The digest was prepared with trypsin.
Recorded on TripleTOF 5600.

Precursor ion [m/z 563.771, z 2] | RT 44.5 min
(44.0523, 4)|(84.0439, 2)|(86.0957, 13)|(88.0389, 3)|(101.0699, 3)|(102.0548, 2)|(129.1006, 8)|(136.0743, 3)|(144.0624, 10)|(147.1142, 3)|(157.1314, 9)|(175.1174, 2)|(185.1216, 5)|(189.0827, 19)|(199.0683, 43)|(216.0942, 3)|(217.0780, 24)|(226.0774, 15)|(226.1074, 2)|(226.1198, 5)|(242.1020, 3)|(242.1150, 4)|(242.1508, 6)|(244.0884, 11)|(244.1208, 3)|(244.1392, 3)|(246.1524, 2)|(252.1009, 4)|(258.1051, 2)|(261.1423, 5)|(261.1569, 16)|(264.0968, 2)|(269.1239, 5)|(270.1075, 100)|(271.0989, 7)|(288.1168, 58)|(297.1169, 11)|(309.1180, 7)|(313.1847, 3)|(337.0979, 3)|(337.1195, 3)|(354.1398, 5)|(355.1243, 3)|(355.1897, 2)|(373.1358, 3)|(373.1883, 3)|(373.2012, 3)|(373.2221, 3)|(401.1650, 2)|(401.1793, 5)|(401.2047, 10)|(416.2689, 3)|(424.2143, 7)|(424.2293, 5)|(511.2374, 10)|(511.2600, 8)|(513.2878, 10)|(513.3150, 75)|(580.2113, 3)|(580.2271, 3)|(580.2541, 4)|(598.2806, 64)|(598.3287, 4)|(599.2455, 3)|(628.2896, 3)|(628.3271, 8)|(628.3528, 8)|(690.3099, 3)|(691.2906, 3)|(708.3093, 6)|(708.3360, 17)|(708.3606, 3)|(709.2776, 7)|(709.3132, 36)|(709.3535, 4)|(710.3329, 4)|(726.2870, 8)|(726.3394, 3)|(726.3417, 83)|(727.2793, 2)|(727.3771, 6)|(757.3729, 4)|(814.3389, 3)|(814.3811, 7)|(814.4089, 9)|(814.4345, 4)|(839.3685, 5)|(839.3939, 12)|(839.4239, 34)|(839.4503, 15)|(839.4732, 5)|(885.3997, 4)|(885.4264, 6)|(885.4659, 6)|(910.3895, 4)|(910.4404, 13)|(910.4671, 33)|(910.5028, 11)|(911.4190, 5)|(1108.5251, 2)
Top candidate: DTAIQSSYNK (high, 99%)
Molecular formula: C47H75N13O19
Theoretical neutral mass: 1125.5302 Da
Explained intensity: 56%
Backbone bonds with an ion: 8 of 9
Source protein: Amino acid ABC transporter substrate-binding protein, PAAT family (Lreu_0296, A5VI92)
Order taken from the database: D1-T2
Peak assignments: 147.1142 is y1, 261.1569 is y2, 424.2143 is y3, 511.2600 is y4, 598.2806 is y5, 726.3417 is y6, 839.4239 is y7, 910.4671 is y8, 217.0780 is b2, 288.1168 is b3, 401.2047 is b4, 129.1006 is y1-H2O, 708.3360 is y6-H2O, 709.3132 is y6-NH3, 199.0683 is b2-H2O, 270.1075 is b3-H2O, 88.0389 is a1, 189.0827 is a2, 216.0942 is int QS, 242.1508 is int IQ, 313.1847 is int AIQ, 84.0439 is Q-NH3 immonium, 86.0957 is L/I immonium, 101.0699 is Q immonium, 136.0743 is Y immonium